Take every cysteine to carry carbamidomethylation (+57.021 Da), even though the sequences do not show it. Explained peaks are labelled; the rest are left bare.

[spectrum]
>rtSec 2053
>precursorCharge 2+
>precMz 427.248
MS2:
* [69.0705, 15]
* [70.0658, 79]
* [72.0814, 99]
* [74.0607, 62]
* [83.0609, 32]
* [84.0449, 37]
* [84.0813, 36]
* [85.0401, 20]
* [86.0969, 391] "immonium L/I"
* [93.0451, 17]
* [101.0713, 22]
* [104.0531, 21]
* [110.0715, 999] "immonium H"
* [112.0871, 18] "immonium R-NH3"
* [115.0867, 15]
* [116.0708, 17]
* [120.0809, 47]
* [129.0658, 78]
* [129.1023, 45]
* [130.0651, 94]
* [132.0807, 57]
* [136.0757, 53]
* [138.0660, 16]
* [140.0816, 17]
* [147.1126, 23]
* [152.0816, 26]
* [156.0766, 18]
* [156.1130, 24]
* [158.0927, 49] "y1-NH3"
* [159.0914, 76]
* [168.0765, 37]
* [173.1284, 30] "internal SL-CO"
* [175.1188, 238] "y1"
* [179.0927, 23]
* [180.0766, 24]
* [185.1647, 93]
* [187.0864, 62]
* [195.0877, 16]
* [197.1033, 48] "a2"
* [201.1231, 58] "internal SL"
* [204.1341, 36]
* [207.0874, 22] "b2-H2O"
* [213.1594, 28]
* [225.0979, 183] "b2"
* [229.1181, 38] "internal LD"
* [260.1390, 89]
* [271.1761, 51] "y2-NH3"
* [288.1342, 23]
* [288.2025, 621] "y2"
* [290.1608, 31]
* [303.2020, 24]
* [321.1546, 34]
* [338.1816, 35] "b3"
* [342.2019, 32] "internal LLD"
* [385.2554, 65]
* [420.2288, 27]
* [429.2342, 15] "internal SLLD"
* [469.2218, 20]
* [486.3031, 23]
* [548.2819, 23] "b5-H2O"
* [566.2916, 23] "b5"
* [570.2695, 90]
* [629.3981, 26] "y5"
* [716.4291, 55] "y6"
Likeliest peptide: HSLLDIR [99%]
Modifications: none; Chemical formula: C37H64N12O11; Intensity explained: 62%; Cleavages seen: 5 of 6; Order not shown by the fragments: L4-D5

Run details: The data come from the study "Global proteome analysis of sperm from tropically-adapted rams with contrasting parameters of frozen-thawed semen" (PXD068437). The sample was sourced from Ovis aries. Label-free shotgun proteomics of sperm from tropically adapted hair rams classified as high or low semen freezability based on the loss of post-thaw motility. Each ram contributed two pooled sperm samples, from odd- and even-numbered collection days, each run in technical duplicate. The aim was to find proteins linked to sperm cryotolerance. Experimental condition: strain: hair sheep. Proteins were proteolysed with trypsin. The peptides were measured on Q Exactive Plus.